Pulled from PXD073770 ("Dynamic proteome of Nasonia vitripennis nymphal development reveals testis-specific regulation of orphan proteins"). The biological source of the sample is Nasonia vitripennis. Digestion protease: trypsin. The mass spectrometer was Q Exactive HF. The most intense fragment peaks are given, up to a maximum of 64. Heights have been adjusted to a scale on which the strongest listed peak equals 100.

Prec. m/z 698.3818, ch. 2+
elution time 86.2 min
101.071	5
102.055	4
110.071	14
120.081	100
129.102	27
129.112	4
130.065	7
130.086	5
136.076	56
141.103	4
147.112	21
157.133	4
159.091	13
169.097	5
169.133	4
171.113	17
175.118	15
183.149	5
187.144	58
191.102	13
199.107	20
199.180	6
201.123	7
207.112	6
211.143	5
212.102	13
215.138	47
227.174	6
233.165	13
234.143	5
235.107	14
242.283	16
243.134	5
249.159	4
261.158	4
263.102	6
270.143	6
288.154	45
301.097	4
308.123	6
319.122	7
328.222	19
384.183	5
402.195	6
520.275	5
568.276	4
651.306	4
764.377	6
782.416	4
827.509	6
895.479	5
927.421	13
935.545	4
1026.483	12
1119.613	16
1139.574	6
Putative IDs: {"TILFSGYIVNPTA": "near certain"}
Mods: none | Formula: C66H102N14O19 | Mass error: +3.2 ppm | Explained intensity: 63% | Bonds covered: 7 of 12 | Species: Nasonia vitripennis | Order taken from the database: T1-I2, F4-Y7, T12-A13
Annotated peaks:
m/z 120.081: imm F
m/z 187.144: a2
m/z 136.076: imm Y
m/z 215.138: b2
m/z 288.154: y3
m/z 199.107: internal PT
m/z 328.222: b3
m/z 171.113: internal PT-CO
m/z 235.107: internal FS
m/z 212.102: internal NP
m/z 191.102: y2
m/z 233.165: internal LF-CO
m/z 207.112: internal FS-CO
m/z 308.123: internal SGY
m/z 270.143: y3-H2O
m/z 199.180: internal IL-CO
m/z 227.174: internal IL
m/z 402.195: y4
m/z 384.183: y4-H2O
m/z 895.479: b8
m/z 261.158: internal LF
m/z 782.416: b7